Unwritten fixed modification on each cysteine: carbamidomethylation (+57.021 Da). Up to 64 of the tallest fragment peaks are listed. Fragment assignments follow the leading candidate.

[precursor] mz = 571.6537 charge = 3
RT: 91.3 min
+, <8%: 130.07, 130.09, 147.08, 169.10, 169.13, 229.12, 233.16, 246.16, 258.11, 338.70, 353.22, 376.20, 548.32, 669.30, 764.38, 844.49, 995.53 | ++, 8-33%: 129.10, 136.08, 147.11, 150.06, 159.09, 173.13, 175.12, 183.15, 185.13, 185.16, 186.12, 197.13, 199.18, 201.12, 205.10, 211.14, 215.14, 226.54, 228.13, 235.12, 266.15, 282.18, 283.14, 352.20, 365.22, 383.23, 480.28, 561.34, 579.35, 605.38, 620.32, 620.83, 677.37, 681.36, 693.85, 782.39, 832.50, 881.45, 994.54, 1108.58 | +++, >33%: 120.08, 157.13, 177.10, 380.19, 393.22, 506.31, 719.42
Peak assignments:
m/z 175.12: y(1)
m/z 246.16: y(2)
m/z 393.22: y(3)
m/z 506.31: y(4)
m/z 605.38: y(5)
m/z 719.42: y(6)
m/z 832.50: y(7)
m/z 205.10: b(2)
m/z 669.30: b(6)
m/z 782.39: b(7)
m/z 881.45: b(8)
m/z 994.54: b(9)
m/z 1108.58: b(10)
m/z 376.20: y(3)-NH3
m/z 764.38: b(7)-H2O
m/z 177.10: a(2)
m/z 197.13: internal TL-H2O
m/z 215.14: internal TL
m/z 228.13: internal LN
m/z 235.12: internal PH
m/z 352.20: internal HTL
m/z 548.32: internal PHTLV
m/z 120.08: immonium F
Match: GFEPHTLVLNVLFAR
Confidence in the match: 99%
Competing matches: none
Molecular formula: C81H125N21O20
Calculated monoisotopic mass: 1711.9410 Da
Cleavages seen: 10 of 14
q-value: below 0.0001
Source protein: Phosphate-specific transport system accessory protein PhoU (Ferpe_1798, H9UEA8)
Protein's organism: Fervidobacterium pennivorans
Cleavage: one end was not made by the enzyme
Order not fixed by the main ion series: G1-F2, E3-T6

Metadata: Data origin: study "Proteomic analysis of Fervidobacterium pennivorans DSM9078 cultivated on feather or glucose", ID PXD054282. The material is from Fervidobacterium pennivorans DSM 9078. Sample conditions: strain: DSM 9078; genome: CP003260. Proteins were digested with trypsin. The measurements were made on Orbitrap Exploris 480.